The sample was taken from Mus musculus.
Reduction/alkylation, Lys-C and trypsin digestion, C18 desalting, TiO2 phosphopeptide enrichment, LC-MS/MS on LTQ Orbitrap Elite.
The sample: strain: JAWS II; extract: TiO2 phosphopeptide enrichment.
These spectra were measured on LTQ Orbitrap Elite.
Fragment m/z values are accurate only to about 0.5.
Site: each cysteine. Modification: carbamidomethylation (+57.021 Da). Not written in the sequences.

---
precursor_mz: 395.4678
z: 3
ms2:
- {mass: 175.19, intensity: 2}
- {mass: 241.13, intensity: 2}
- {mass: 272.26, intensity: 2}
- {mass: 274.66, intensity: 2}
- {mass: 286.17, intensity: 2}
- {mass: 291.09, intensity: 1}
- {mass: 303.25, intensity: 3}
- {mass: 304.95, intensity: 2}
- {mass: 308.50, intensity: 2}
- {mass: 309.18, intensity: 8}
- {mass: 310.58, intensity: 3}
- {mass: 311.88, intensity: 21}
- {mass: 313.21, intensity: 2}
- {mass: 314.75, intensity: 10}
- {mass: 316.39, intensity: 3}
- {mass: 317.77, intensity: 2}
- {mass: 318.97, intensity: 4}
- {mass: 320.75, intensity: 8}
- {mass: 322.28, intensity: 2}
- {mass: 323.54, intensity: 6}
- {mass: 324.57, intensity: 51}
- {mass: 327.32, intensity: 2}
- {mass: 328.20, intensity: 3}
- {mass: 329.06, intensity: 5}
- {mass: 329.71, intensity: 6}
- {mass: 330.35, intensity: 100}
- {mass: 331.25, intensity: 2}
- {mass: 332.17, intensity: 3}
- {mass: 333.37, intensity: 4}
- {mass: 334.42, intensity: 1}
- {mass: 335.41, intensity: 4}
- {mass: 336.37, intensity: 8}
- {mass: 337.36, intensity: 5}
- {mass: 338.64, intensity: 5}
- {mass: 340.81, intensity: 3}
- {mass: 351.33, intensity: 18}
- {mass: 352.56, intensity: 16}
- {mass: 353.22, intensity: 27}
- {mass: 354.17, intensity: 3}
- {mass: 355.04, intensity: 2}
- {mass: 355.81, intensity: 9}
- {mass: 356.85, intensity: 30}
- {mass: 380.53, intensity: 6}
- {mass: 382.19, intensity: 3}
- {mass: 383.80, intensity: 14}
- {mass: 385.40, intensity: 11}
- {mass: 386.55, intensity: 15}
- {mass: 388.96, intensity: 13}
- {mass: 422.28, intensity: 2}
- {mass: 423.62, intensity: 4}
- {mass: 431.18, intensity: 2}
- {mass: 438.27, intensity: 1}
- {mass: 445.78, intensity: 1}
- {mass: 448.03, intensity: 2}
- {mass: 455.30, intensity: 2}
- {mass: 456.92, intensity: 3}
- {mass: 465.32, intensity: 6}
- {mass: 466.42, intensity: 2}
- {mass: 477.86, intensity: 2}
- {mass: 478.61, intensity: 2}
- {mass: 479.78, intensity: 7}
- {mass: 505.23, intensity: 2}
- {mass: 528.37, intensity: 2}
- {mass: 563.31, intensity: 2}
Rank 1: RS[+79.9663]PS[+79.9663]PSS[+79.9663]AR - 0.30; else RS[+79.9663]PS[+79.9663]PS[+79.9663]SAR - 0.30; else RS[+79.9663]PSPS[+79.9663]S[+79.9663]AR - 0.20; else RSPS[+79.9663]PS[+79.9663]S[+79.9663]AR - 0.15
Peak identities, assuming the first: b6 2+ at 386.55